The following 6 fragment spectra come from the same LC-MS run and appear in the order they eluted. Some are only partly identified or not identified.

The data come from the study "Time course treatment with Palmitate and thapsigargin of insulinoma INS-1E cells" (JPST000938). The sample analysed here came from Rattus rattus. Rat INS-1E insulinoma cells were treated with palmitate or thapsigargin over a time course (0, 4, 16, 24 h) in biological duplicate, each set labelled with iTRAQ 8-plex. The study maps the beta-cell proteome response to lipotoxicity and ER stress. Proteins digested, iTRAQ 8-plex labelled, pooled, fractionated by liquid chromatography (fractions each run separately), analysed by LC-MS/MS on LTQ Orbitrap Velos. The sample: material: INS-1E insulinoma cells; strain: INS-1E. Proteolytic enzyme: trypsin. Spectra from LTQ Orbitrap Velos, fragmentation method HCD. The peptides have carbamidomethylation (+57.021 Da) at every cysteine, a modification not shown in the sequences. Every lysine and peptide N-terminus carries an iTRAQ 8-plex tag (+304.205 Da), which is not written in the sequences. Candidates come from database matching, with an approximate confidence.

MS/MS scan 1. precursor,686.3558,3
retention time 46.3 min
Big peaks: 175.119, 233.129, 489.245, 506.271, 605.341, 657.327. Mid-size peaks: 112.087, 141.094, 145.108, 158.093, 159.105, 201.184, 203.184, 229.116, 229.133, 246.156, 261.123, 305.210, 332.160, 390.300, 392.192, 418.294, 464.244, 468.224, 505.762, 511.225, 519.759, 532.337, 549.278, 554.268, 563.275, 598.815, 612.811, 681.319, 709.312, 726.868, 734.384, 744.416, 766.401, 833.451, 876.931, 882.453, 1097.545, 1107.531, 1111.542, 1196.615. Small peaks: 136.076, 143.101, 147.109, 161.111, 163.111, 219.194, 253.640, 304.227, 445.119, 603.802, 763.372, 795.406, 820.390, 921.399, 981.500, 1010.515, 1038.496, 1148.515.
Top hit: INPDGSQSVVEVPYAR + a sodium ion in place of a proton (+21.982 Da) (site open)
Confidence: fairly high
From protein: Canopy FGF signaling regulator 2 (Cnpy2, F7F9V5)
Assignments: 175.12 y1 +R; 246.16 y2 +A; 506.27 y4 +PY; 253.64 y4++; 605.34 y5 +V; 734.38 y6 +E; 833.45 y7 +V; 763.37 y14++; 820.39 y15++ +N; 418.29 b1 +I; 532.34 b2 +N; 766.40 b4 +PD(na); 158.09 y1-NH3; 229.13 y2-NH3; 392.19 y3-NH3; 489.25 y4-NH3; 1107.53 b8-H2O; 390.30 a1; 229.12 int VE; 233.13 int PY-CO; 261.12 int PY; 332.16 int PYA; 112.09 immonium R-NH3; 136.08 immonium Y; 305.21 whole tag

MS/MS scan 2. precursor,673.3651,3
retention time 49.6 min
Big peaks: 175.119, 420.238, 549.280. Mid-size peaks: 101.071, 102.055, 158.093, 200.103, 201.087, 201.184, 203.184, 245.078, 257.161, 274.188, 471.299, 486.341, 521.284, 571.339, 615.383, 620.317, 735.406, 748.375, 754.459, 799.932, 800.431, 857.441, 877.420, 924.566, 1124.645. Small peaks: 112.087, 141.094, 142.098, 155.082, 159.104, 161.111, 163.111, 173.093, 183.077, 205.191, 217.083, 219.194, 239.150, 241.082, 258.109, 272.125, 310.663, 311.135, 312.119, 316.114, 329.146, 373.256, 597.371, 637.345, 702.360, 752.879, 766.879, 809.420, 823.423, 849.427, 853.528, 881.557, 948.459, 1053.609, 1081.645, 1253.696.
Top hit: DEAQEAEAVRELVVR
Confidence: high
Precursor error: -0.6 ppm
Residues whose order the peaks leave open: A8-R10
Assignments: 175.12 y1 +R; 274.19 y2 +V; 373.26 y3 +V; 486.34 y4 +L; 615.38 y5 +E; 471.30 y8++ +AVR; 571.34 y10++ +AE; 735.41 y13++ +AQE; 799.93 y14++ +E; 420.24 b1 +D; 549.28 b2 +E; 620.32 b3 +A; 748.38 b4 +Q; 877.42 b5 +E; 948.46 b6 +A; 702.36 b10++; 766.88 b11++ +E; 823.42 b12++ +L; 158.09 y1-NH3; 257.16 y2-NH3; 597.37 y5-H2O; 754.46 y6-NH3; 853.53 y7-NH3; 924.57 y8-NH3; 1053.61 y9-NH3; 1124.65 y10-NH3; 1253.70 y11-NH3; 521.28 a2; 849.43 a5; 173.09 int EA-CO; 183.08 int EA-H2O; 200.10 int AQ; 201.09 int EA; 258.11 int QE; 272.13 int AEA; 311.14 int EAQ-H2O; 329.15 int EAQ; 101.07 immonium Q; 102.06 immonium E; 112.09 immonium R-NH3; 800.43 y14++ iso1

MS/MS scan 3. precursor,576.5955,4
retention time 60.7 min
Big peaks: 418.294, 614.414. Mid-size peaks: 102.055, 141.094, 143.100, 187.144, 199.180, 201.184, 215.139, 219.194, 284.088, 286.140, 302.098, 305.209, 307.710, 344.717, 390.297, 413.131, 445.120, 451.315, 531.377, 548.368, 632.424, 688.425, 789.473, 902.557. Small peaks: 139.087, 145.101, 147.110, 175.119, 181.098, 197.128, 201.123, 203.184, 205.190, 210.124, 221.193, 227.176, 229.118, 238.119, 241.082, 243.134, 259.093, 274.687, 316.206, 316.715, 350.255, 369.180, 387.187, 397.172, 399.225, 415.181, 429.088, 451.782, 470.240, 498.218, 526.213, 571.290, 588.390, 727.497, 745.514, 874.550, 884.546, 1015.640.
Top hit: IITLEEGDLILTGT(-h2o)PK
Confidence: fairly high
Precursor error: -3.5 ppm
From protein: Oxaloacetate tautomerase FAHD1, mitochondrial (Fahd1, Q6AYQ8)
Residues whose order the peaks leave open: E6-L9
Assignments: 451.32 y1 +K; 548.37 y2 +P; 274.69 y2++; 316.21 y3++ +T(-h2o); 688.43 y4 +G; 344.72 y4++; 789.47 y5 +T; 902.56 y6 +L; 451.78 y6++; 1015.64 y7 +I; 418.29 b1 +I; 531.38 b2 +I; 632.42 b3 +T; 745.51 b4 +L; 874.55 b5 +E; 884.55 y6-H2O; 614.41 b3-H2O; 727.50 b4-H2O; 390.30 a1; 181.10 int T(-h2o)P; 187.14 int IT-CO; 197.13 int IT-H2O; 199.18 int LI-CO; 201.12 int DL-CO; 215.14 int IT; 227.18 int LI; 229.12 int DL; 238.12 int GT(-h2o)P; 241.08 int EE-H2O; 243.13 int LE; 259.09 int EE; 284.09 int EGD-H2O; 286.14 int GDL; 302.10 int EGD; 399.23 int GDLI; 415.18 int EGDL; 102.06 immonium E; 305.21 whole tag

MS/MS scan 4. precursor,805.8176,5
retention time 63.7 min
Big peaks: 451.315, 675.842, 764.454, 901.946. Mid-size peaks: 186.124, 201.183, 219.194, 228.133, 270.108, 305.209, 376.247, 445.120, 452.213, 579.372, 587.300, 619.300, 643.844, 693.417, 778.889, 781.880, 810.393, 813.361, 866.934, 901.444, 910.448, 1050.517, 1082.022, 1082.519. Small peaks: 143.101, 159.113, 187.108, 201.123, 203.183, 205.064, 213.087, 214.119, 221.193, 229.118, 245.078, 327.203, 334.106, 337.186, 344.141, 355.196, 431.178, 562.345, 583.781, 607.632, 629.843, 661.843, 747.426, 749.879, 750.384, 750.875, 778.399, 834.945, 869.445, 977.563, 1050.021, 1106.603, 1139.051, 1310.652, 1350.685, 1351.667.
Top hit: APGRGMM(diox)EALPDGLSVEDILNVLGM(ox)ENVANQK
Confidence: low
Close rivals: APGRGM(diox)MEALPDGLSVEDILNVLGM(ox)ENVANQK - low
Assignments, taking the likeliest candidate: 451.32 y1 +K; 579.37 y2 +Q; 693.42 y3 +N; 764.45 y4 +A; 977.56 y6 +NV; 1106.60 y7 +E; 1310.65 y9 +GM(ox); 376.25 b1 +A; 583.78 b8++; 619.30 b9++ +A; 1350.69 b10 +L; 675.84 b10++; 781.88 b12++ +PD; 810.39 b13++ +G; 866.93 b14++ +L; 910.45 b15++ +S; 1082.02 b18++ +VED; 562.35 y2-NH3; 747.43 y4-NH3; 901.44 b15-H2O++; 159.11 int SV-CO; 186.12 int NV-CO; 187.11 int SV; 201.12 int LS; 205.06 int GM(ox); 213.09 int PD; 214.12 int NV; 228.13 int LN; 229.12 int VE; 245.08 int ED; 270.11 int PDG; 327.20 int LNV; 334.11 int GM(ox)E; 344.14 int VED; 431.18 int SVED; 305.21 whole tag; 901.95 b15-H2O++ iso1; 1082.52 b18++ iso1; 1351.67 b10 iso1

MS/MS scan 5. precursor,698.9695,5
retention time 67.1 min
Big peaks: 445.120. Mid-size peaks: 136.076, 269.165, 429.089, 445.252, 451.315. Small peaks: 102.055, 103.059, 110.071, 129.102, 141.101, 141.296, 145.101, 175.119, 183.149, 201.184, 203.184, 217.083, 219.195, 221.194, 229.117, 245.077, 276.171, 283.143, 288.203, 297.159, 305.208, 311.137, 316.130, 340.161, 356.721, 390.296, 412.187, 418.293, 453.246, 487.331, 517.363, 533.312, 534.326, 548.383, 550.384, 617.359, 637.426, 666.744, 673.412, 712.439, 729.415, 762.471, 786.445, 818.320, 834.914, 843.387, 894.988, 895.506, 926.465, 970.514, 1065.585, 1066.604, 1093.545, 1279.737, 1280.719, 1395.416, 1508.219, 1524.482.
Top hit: IVSSASTDLQDYTYYFVPAPW(diox)LSVK
Confidence: very low
Assignments: 451.32 y1 +K; 550.38 y2 +V; 637.43 y3 +S; 533.31 y6++ +PW(diox)L; 617.36 y8++ +PA; 418.29 b1 +I; 517.36 b2 +V; 762.47 b5 +SSA; 1065.59 b8 +STD; 894.99 y12-NH3++; 673.41 b4-H2O; 390.30 a1; 136.08 immonium Y; 305.21 whole tag; 1066.60 b8 iso1

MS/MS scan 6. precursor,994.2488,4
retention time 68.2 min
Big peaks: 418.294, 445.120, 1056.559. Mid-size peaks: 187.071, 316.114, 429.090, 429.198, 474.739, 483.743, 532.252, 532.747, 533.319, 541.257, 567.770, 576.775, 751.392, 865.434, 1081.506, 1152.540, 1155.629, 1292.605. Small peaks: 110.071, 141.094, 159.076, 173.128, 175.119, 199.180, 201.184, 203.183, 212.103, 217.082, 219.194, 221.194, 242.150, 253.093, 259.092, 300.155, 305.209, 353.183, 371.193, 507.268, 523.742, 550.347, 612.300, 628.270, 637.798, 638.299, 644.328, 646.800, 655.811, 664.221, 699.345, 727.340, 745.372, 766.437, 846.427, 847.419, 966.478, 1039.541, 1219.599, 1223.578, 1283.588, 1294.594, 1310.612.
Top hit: LDW(diox)NTDAASLIGEELQVDFLDHVPLTTHNFAR
Confidence: fairly high
Precursor error: -3.5 ppm
From protein: RAF proto-oncogene serine/threonine-protein kinase (Raf1, P11345)
Residues whose order the peaks leave open: G12-H22, P24-L25, N29-A31
Assignments: 175.12 y1 +R; 507.27 y4 +NFA; 644.33 y5 +H; 745.37 y6 +T; 846.43 y7 +T; 1056.56 y9 +PL; 1155.63 y10 +V; 1219.60 y21++; 418.29 b1 +L; 533.32 b2 +D; 751.39 b3 +W(diox); 865.43 b4 +N; 966.48 b5 +T; 1081.51 b6 +D; 1152.54 b7 +A; 1223.58 b8 +A; 1310.61 b9 +S; 1039.54 y9-NH3; 847.42 b4-H2O; 1292.61 b9-H2O; 159.08 int AS; 187.07 int DA; 217.08 int TD; 242.15 int LQ; 253.09 int DH; 259.09 int EE; 300.16 int IGE; 316.11 int GEE; 353.18 int ELQ-H2O; 371.19 int ELQ; 429.20 int IGEE; 110.07 immonium H; 305.21 whole tag